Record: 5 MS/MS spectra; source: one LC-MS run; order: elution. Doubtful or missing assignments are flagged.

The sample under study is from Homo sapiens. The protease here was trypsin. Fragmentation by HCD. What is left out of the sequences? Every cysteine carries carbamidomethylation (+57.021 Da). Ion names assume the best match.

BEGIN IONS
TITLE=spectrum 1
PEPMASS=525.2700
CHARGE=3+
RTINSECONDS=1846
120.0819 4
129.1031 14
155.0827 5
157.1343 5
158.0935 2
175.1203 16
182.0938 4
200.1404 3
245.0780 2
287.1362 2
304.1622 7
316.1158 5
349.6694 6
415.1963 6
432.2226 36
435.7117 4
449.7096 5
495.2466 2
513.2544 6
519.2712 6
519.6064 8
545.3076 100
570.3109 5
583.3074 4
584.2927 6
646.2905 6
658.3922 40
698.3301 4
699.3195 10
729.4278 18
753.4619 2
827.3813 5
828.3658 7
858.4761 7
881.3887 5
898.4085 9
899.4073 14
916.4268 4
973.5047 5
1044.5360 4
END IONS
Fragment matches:
y1-NH3 158.09
y1 175.12
b2-H2O 182.09
internal-AK 200.14
internal-DE 245.08
y2-NH3 287.14
y2 304.16
internal-ADE 316.12
b7-H2O^2+ 349.67
y3-NH3 415.20
y3 432.22
b9-H2O^2+ 449.71
b5-NH3 513.25
precursor-H2O^3+ 519.27
precursor-NH3^3+ 519.61
y4 545.31
b6-H2O 583.31
b6-NH3 584.29
y5 658.39
b7-H2O 698.33
b7-NH3 699.32
y6 729.43
b8-H2O 827.38
b8-NH3 828.37
y7 858.48
b9-H2O 898.41
b9-NH3 899.41
b9 916.43
y8 973.50
y9 1044.54
Peptide call: QAAKMADEAILQER (prob. 90%)
Theoretical neutral mass: 1572.7930 Da
Explained intensity: 87%
Cleavages seen: 9 of 13
Protein match: Nuclear receptor coactivator 5 (NCOA5, Q9HCD5)
Location: 312-325

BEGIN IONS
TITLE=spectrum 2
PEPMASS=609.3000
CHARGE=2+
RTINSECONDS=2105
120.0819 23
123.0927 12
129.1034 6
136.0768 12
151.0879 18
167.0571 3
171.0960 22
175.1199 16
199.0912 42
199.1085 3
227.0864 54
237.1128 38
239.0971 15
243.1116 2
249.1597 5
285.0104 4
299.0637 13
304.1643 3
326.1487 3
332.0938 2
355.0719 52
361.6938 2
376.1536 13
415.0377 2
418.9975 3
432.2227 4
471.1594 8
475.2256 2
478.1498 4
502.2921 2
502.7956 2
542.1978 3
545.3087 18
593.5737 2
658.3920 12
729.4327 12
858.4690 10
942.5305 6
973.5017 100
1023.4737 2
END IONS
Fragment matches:
y1 175.12
b2-H2O 227.09
y2 304.16
y3 432.22
b4-H2O 471.16
b5-H2O 542.20
y4 545.31
y5 658.39
y6 729.43
y7 858.47
y8 973.50
Peptide call: [Acetyl]-MADEAILQER (prob. 99%)
Theoretical neutral mass: 1216.5758 Da
Explained intensity: 43%
Cleavages seen: 8 of 9
Protein match: Nuclear receptor coactivator 5 (NCOA5, Q9HCD5)
Location: 316-325

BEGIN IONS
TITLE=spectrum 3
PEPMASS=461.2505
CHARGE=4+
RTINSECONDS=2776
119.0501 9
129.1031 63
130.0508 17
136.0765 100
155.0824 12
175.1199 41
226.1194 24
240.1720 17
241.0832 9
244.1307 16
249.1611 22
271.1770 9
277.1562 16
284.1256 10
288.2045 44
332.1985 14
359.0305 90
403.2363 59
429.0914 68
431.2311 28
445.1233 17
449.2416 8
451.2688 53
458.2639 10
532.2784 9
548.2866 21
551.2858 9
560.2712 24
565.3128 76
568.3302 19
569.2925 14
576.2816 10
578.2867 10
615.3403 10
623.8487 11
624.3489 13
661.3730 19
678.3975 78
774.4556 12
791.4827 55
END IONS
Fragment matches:
immonium Y 136.08
y1 175.12
internal-DK 244.13
a2 249.16
y2-NH3 271.18
b2 277.16
y2 288.20
b4-H2O 431.23
b4 449.24
y3 451.27
internal-TDKI 458.26
y4-NH3 548.29
b5-H2O 560.27
y4 565.31
y9^2+ 568.33
b5 578.29
y10-H2O^2+ 623.85
y10-H2O^2+ iso1 624.35
y5-NH3 661.37
y5 678.40
y6-NH3 774.46
y6 791.48
Peptide call: YLTAEETDKIINYLR (prob. 99%)
Theoretical neutral mass: 1840.9571 Da
Explained intensity: 60%
Cleavages seen: 10 of 14
Protein match: Nuclear receptor coactivator 5 (NCOA5, Q9HCD5)
Location: 354-368

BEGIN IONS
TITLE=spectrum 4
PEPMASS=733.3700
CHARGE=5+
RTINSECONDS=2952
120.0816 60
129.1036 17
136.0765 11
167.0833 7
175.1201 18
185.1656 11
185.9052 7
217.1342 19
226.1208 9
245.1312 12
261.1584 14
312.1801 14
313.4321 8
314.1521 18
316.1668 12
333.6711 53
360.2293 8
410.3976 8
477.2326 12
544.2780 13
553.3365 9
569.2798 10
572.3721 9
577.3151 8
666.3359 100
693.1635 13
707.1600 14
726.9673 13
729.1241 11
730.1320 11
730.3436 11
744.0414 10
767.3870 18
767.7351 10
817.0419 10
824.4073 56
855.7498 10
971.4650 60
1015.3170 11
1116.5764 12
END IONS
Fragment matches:
immonium F 120.08
y1 175.12
internal-PF-CO 217.13
internal-PQ 226.12
internal-PF 245.13
y2 312.18
internal-PFA 316.17
y5^2+ 333.67
y8-H2O^2+ 477.23
y4 569.28
y5 666.34
y6 767.39
y7 824.41
y8 971.47
Peptide call: GGSPFAIVITQQHQIHRSCTVNIM[Oxidation]FGTPQEHR (prob. 60%)

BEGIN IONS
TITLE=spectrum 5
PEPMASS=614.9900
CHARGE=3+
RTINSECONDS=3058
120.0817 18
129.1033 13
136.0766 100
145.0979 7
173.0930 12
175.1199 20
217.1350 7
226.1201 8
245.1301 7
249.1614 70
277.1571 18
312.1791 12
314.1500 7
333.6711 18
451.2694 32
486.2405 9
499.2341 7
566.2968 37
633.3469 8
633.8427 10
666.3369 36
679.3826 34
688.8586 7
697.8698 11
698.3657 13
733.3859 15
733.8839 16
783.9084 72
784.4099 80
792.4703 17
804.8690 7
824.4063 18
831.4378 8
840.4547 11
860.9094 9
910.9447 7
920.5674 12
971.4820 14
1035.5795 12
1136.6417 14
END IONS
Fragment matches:
immonium Y 136.08
internal-TA-CO 145.10
internal-TA 173.09
y1 175.12
a2 249.16
b2 277.16
y3 451.27
y4 566.30
y10^2+ 633.35
y10^2+ iso1 633.84
y5 679.38
y11-H2O^2+ 688.86
y11^2+ 697.87
y11^2+ iso1 698.37
y12^2+ 733.39
y12^2+ iso1 733.88
y13^2+ 783.91
y13^2+ iso1 784.41
y6 792.47
y14-H2O^2+ 831.44
y14^2+ 840.45
y7 920.57
y8 1035.58
y9 1136.64
Peptide call: YLTAEETDKIIN[Deamidated]YLR (prob. 99%)
Theoretical neutral mass: 1841.9411 Da
Explained intensity: 76%
Cleavages seen: 13 of 14
Protein match: Nuclear receptor coactivator 5 (NCOA5, Q9HCD5)
Location: 354-368